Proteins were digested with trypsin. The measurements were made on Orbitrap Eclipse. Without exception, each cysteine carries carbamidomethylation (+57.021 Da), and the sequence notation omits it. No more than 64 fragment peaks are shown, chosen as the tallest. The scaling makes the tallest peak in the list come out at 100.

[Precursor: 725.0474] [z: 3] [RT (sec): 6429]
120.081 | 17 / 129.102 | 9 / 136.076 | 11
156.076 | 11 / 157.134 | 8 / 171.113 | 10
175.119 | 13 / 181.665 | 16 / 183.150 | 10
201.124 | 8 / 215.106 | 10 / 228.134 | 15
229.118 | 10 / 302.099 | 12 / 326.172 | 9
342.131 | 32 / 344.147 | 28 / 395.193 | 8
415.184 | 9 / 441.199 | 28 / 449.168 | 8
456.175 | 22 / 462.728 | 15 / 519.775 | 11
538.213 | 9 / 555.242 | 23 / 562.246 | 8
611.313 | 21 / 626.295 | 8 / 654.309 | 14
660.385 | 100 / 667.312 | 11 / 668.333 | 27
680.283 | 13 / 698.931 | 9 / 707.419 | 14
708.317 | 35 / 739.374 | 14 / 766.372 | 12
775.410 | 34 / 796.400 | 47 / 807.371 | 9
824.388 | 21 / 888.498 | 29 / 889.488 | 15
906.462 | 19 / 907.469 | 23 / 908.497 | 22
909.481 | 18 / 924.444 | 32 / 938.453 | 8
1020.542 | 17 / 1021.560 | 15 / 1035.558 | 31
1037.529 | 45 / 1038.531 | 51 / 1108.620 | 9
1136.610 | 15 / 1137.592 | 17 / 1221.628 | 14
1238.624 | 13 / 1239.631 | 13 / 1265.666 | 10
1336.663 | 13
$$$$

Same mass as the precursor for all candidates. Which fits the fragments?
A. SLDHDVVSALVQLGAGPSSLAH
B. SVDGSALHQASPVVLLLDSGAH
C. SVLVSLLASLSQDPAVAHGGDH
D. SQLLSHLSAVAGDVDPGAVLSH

Choice A (SLDHDVVSALVQLGAGPSSLAH). The matched b and y ions number 13 for A, 1 for B, 1 for C and 3 for D.

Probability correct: 0.99
Matched peaks: 1038.531 [b10 13C] | 796.400 [y9] | 1037.529 [b10] | 924.444 [b9] | 668.333 [y7] | 611.313 [y6] | 909.481 [y10] | 462.728 [b9^2+] | 1136.610 [b11] | 739.374 [y8] | 766.372 [b7] | 156.076 [y1] | 667.312 [b6] | 201.124 [b2]